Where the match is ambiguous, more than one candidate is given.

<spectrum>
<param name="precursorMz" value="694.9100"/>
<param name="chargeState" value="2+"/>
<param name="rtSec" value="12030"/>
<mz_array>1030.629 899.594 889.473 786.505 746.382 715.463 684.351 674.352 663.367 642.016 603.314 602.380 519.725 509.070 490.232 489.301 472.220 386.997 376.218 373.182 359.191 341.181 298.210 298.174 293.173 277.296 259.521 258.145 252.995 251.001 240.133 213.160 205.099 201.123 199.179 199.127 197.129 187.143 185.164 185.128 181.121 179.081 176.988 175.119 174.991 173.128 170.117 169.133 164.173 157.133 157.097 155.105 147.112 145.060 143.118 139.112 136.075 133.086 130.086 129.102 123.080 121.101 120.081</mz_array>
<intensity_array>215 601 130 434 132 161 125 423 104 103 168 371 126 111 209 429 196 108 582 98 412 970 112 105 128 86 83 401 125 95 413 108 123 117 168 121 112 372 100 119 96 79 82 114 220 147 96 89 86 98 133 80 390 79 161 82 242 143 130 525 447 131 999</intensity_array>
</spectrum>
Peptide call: (+43.01)-TLTMIALILTQK - high, 99%
Chemical formula: C62H113N15O18S; Explained intensity: 54%; Bond coverage: 10 of 11; Protein: Transcription termination factor 2 (TTF2, Q9UNY4); Observed mass: 1387.805 Da
Peak identities: y1-H2O 129.102 | y1-NH3 130.086 | b1 145.060 | y1 147.112 | int(IA-CO) 157.133 | int(IA) 185.128 | b2-H2O 240.133 | b2 258.145 | int(IAL) 298.210 | b3-H2O 341.181 | b3 359.191 | y3 376.218 | b4-H2O 472.220 | y4 489.301 | b4 490.232 | y5 602.380 | b5 603.314 | b6 674.352 | y6 715.463 | y7 786.505 | y8 899.594 | y9 1030.629

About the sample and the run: The sample material stems from Homo sapiens. Recorded for this sample: run type: fraction series; strain: HEK293; material: cells; dose: 1 mg peptide; fraction: 04. Proteins were proteolysed with trypsin. Fragmentation was carried out by HCD.